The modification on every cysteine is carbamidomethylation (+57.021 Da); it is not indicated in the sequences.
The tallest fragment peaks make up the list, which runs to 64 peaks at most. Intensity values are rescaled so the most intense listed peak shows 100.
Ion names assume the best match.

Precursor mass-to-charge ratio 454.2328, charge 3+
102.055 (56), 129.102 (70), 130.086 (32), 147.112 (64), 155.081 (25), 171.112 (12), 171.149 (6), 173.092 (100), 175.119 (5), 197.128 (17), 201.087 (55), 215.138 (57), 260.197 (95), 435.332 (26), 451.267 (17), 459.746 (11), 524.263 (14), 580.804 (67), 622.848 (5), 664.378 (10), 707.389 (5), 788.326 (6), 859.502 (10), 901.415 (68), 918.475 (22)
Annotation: 147.112 [y1], 260.197 [y2], 918.475 [y7], 459.746 [y7++], 524.263 [y8++], 580.804 [y9++], 201.087 [b2], 129.102 [y1-H2O], 130.086 [y1-NH3], 173.092 [a2], 102.055 [immonium E]
Shortlist:
- AELESWRNDLK 99%
PTMs: none | Molecular formula: C59H93N17O20 | Intensity explained: 69% | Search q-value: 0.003 | Species: Pseudomonas putida | Order taken from the database: A1-E2, S5-D9

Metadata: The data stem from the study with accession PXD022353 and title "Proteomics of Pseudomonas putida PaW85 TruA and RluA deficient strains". Material from Pseudomonas putida KT2440 was analysed. Sample conditions: strain: PaW85 (KT2440 isogenic); material: whole cells; genotype: truA deletion; medium: M9 glucose + casamino acids; time: mid-log phase. Protease for the digest: trypsin. Instrument of acquisition: LTQ Orbitrap XL.